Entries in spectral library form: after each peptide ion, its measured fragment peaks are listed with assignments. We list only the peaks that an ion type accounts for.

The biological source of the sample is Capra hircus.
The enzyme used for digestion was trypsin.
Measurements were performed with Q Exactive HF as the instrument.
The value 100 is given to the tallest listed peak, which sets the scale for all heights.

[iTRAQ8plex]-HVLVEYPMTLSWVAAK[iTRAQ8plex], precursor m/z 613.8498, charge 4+
(136.076, 21%) <imm(Y)>;(159.092, 100%) <imm(W)>;(201.106, 6%) <int PM-CO>;(221.637, 10%) <b_1^2>;(229.099, 8%) <int PM>
(246.125, 6%) <int SW-CO>;(271.172, 18%) <b_2^2>;(274.119, 7%) <int SW>;(305.208, 7%) <cleaved tag>;(312.138, 26%) <int PMT-H2O>
(327.714, 18%) <b_3^2>;(330.149, 11%) <int PMT>;(377.247, 16%) <b_4^2>;(441.770, 55%) <b_5^2>;(451.314, 25%) <y_1>
(522.351, 22%) <y_2>;(523.297, 31%) <b_6^2>;(541.338, 18%) <b_2>;(571.828, 13%) <b_7^2>;(593.390, 34%) <y_3>
(654.421, 16%) <b_3>;(692.450, 9%) <y_4>;(753.490, 11%) <b_4>;(882.532, 32%) <b_5>;(1017.603, 6%) <a_6>
(1045.597, 34%) <b_6>
Conf.: 0.99

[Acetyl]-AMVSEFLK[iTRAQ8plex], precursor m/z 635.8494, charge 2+
(102.055, 4%) <imm(E)>;(104.053, 100%) <imm(M)>;(187.108, 5%) <int VS>;(217.081, 6%) <int SE>;(217.103, 3%) <a_2>
(245.096, 53%) <b_2>;(300.138, 11%) <int MVS-H2O>;(316.169, 6%) <a_3>;(318.149, 3%) <int MVS>;(344.164, 17%) <b_3>
(364.151, 4%) <int SEF>;(413.185, 14%) <b_4-H2O>;(431.196, 3%) <b_4>;(451.314, 36%) <y_1>;(542.224, 3%) <b_5-H2O>
(564.398, 18%) <y_2>;(711.467, 9%) <y_3>;(927.549, 7%) <y_5>
Conf.: 0.99

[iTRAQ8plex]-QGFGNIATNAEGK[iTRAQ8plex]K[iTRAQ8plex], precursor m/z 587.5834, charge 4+
(102.055, 16%) <imm(E)>;(305.212, 25%) <cleaved tag>;(433.266, 52%) <b_1>;(451.315, 35%) <y_1>;(470.820, 18%) <y_3^2>
(490.289, 39%) <b_2>;(535.339, 15%) <y_4^2>;(637.358, 21%) <b_3>;(694.380, 23%) <b_4>;(808.422, 100%) <b_5>
(921.507, 11%) <b_6>
Conf.: 0.90

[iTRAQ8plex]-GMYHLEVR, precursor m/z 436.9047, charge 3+
(104.053, 12%) <imm(M)>;(110.071, 100%) <imm(H)>;(112.087, 2%) <imm(R-NH3)>;(136.076, 45%) <imm(Y)>;(158.092, 7%) <y_1-NH3>
(175.119, 20%) <y_1>;(215.139, 3%) <int LE-CO>;(223.156, 6%) <int HL-CO>;(243.134, 7%) <int LE>;(251.150, 6%) <int HL>
(257.161, 8%) <y_2-NH3>;(273.135, 2%) <int YH-CO>;(274.187, 26%) <y_2>;(301.129, 3%) <int YH>;(327.190, 6%) <y_5^2>
(362.185, 3%) <int HLE-H2O>;(362.230, 50%) <b_1>;(380.193, 2%) <int HLE>;(385.220, 2%) <y_3-H2O>;(403.230, 9%) <y_3>
(465.276, 18%) <a_2>;(493.271, 27%) <b_2>;(499.290, 2%) <y_4-NH3>;(516.314, 25%) <y_4>;(628.340, 11%) <a_3>
(653.371, 10%) <y_5>;(656.333, 12%) <b_3>;(816.434, 2%) <y_6>
Conf.: 0.99

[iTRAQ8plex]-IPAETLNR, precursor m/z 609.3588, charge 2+
(112.087, 5%) <imm(R-NH3)>;(175.119, 27%) <y_1>;(272.136, 11%) <y_2-NH3>;(298.139, 13%) <int PAE>;(390.297, 11%) <a_1>
(418.292, 32%) <b_1>;(503.294, 17%) <y_4>;(512.273, 6%) <int PAETL>;(703.372, 12%) <y_6>;(783.399, 11%) <y_7-NH3>
(800.425, 100%) <y_7>
Conf.: 0.95